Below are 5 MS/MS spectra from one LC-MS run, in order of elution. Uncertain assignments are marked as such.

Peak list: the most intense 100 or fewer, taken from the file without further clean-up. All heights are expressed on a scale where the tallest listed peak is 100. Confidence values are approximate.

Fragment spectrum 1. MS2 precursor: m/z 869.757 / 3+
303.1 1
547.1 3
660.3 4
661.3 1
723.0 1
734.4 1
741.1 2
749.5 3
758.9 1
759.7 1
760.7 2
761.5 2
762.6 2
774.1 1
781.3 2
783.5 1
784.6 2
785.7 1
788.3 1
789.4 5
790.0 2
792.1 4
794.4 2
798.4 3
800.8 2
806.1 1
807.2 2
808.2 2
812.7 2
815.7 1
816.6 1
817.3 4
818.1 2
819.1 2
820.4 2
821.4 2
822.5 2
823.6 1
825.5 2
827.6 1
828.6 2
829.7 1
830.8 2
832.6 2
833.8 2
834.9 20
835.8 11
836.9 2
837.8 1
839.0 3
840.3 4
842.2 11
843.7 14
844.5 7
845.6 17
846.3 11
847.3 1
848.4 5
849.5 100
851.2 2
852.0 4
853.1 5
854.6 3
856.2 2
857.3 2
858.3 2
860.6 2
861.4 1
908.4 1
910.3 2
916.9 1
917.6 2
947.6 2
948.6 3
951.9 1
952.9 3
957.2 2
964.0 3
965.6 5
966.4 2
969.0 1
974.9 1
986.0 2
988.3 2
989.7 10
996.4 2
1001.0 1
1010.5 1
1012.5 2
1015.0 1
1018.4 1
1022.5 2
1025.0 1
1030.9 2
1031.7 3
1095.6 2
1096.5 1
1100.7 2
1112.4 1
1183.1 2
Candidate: QAQVKENENVIN(deam)EYSSILEDQR
Assignment confidence: 25%
Close rivals: QAQVKENEN(deam)VINEYSSILEDQR, 15%; QAQVKEN(deam)ENVINEYSSILEDQR, 5%
These differ only in where the modification sits.
Fragment annotation (first sequence):
547.1  y4
660.3  y5
947.6  y8
798.4  b7
749.5  b13++
661.3  y5 13C

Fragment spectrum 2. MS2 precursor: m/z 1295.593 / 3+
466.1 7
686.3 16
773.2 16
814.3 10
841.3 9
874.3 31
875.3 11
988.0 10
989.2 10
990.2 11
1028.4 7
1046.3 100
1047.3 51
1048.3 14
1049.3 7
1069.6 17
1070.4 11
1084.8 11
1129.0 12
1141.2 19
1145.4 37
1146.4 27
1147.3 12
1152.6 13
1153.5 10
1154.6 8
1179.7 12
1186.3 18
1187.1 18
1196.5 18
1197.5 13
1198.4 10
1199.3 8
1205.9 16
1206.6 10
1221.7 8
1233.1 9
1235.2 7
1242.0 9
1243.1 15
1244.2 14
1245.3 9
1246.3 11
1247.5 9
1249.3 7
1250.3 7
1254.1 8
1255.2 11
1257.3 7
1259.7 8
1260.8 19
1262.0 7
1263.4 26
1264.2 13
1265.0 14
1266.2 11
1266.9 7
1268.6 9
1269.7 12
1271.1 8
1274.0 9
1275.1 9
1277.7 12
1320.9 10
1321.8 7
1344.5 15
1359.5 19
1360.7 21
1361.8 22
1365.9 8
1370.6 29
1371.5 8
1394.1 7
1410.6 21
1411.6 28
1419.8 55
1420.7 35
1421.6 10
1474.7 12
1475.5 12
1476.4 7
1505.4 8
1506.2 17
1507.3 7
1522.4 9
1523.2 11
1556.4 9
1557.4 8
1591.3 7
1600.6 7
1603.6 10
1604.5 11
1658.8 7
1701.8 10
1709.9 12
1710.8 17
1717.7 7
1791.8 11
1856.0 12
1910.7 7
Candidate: TPEELSAIKQ(deam)VYEEEYGSNLEDDVVGDTSGYYQR
Assignment confidence: 50%
Close rivals: TPEELSAIKQVYEEEYGSNLEDDVVGDTSGYYQR with an M+1 precursor, 45%
The 1 Da shift has two readings: isotope or deamidation.
Fragment annotation (first sequence):
466.1  y3
686.3  y5
773.2  y6
874.3  y7
989.2  y8
1046.3  y9
1145.4  y10
1359.5  y12
1474.7  y13
1603.6  y14
988.0  y18++
1069.6  y19++
1344.5  y23++
1394.1  y24++
841.3  b8
1360.7  b12
1910.7  b16
1084.8  b19++
1205.9  b21++
1320.9  b23++
1370.6  b24++
1419.8  b25++
1506.2  b27++
1791.8  b32++
1856.0  b33++
1591.3  b29-H2O++
1263.4  b22++ or y22++
875.3  y7 13C
1047.3  y9 13C
1146.4  y10 13C
1475.5  y13 13C
1604.5  y14 13C

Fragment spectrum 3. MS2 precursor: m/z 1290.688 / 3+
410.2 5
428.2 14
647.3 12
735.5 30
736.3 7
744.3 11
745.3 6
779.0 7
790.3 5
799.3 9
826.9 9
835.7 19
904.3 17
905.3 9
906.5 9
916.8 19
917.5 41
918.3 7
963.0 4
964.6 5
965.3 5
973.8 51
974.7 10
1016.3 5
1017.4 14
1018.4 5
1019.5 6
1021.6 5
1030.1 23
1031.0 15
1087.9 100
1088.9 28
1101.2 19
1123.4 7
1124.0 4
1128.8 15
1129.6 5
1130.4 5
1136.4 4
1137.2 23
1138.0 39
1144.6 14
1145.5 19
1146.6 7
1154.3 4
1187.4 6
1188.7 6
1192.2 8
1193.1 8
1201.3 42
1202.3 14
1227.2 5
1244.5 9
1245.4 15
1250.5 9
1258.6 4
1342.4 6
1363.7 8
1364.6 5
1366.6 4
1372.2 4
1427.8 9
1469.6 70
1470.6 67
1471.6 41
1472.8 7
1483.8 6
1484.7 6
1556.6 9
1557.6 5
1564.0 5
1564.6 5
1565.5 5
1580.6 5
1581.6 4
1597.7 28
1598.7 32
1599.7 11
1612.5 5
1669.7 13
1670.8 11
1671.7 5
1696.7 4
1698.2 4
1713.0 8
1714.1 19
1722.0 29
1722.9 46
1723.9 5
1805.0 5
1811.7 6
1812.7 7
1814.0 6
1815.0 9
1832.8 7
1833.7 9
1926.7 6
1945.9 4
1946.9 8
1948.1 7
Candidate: LLIH(cam)IPGQSQPSDLLYILDVQPQGGLLC(cam)STQPSPK
Assignment confidence: 50%
Close rivals: none found
Fragment annotation:
428.2  y4
904.3  y8
1017.4  y9
1130.4  y10
1187.4  y11
1244.5  y12
1469.6  y14
735.5  y14++
1597.7  y15
799.3  y15++
1696.7  y16
1811.7  y17
963.0  y18++
1019.5  y19++
1101.2  y20++
1363.7  y25++
1612.5  y30++
647.3  b5
1144.6  b10
1556.6  b14
779.0  b14++
1669.7  b15
835.7  b15++
1832.8  b16
916.8  b16++
1945.9  b17
973.8  b17++
1030.1  b18++
1087.9  b19++
1137.2  b20++
1201.3  b21++
1342.4  b24++
1483.8  b27++
1722.0  b31++
410.2  y4-H2O
1815.0  b16-H2O
744.3  y7 or b6
1427.8  y26++ or b26++
1598.7  b29-H2O++ or b29-NH3++
905.3  y8 13C
1018.4  y9 13C
1470.6  y14 13C
1557.6  b14 13C
1670.8  b15 13C
1812.7  y17 13C
1833.7  b16 13C

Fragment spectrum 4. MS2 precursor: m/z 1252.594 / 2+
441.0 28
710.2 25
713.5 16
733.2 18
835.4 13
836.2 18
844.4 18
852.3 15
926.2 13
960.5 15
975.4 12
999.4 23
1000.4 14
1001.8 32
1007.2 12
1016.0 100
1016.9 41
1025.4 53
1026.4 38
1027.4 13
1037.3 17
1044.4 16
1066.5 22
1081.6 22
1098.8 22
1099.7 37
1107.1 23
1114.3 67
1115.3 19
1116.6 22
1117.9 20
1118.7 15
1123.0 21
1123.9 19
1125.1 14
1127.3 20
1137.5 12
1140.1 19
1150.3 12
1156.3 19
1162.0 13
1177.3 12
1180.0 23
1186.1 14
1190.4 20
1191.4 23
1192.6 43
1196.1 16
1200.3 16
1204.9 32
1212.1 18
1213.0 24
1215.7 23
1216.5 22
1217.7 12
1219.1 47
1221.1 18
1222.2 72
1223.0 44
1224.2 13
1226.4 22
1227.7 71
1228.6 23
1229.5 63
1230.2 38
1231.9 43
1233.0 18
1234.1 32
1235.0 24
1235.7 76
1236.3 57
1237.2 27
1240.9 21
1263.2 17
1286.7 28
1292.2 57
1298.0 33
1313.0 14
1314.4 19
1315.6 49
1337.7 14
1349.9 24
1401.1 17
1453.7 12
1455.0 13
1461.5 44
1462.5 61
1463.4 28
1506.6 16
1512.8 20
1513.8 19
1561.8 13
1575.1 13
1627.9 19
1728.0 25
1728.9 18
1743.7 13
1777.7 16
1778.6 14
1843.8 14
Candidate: (cam)-VNAEGTVDTVFSEVC(cam)TYLDSLK
Assignment confidence: 35%
Close rivals: none found
Fragment annotation:
999.4  y8
1098.8  y9
1227.7  y10
1314.4  y11
1461.5  y12
1190.4  b11
1025.4  b10-H2O
1000.4  y8 13C
1026.4  b10-H2O 13C
1228.6  y10 13C

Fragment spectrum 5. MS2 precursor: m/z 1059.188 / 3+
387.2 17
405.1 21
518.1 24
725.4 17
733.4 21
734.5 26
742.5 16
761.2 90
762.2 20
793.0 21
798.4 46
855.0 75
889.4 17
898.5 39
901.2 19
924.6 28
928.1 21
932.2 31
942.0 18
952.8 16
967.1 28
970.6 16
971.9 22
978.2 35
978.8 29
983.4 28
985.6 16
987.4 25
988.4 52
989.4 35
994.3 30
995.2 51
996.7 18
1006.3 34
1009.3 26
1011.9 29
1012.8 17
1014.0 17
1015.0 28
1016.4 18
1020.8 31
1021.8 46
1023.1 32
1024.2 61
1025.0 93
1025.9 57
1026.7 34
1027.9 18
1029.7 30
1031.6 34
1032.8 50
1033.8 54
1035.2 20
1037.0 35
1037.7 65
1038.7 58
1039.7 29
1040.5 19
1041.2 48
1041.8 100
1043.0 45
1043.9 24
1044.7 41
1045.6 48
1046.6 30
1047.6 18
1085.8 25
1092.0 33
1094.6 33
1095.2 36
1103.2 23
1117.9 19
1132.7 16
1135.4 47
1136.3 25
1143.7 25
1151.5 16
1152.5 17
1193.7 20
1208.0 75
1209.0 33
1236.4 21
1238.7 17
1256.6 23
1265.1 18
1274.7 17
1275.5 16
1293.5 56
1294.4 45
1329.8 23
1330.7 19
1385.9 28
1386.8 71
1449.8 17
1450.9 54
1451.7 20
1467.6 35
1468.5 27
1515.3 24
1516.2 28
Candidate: EDPLKDLN(deam)DLAQELISSGTFNIDQIEEK
Assignment confidence: 45%
Close rivals: EDPLKDLNDLAQ(deam)ELISSGTFNIDQIEEK, 40%
These differ only in where the modification sits.
Fragment annotation (first sequence):
405.1  y3
518.1  y4
761.2  y6
988.4  y8
1135.4  y9
1236.4  y10
1293.5  y11
1467.6  y13
798.4  b14++
855.0  b15++
898.5  b16++
942.0  b17++
970.6  b18++
1020.8  b19++
1094.6  b20++
1151.5  b21++
1208.0  b22++
1329.8  b24++
1450.9  b26++
1275.5  y11-H2O
889.4  b16-H2O++
1256.6  b23-H2O++
1011.9  y18++ or b19-H2O++
762.2  y6 13C
989.4  y8 13C
1136.3  y9 13C
1294.4  y11 13C
1468.5  y13 13C

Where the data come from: Protease for the digest: trypsin. Fragmentation mode: CID. Fragments were measured at unit resolution, so match them within 0.5 m/z.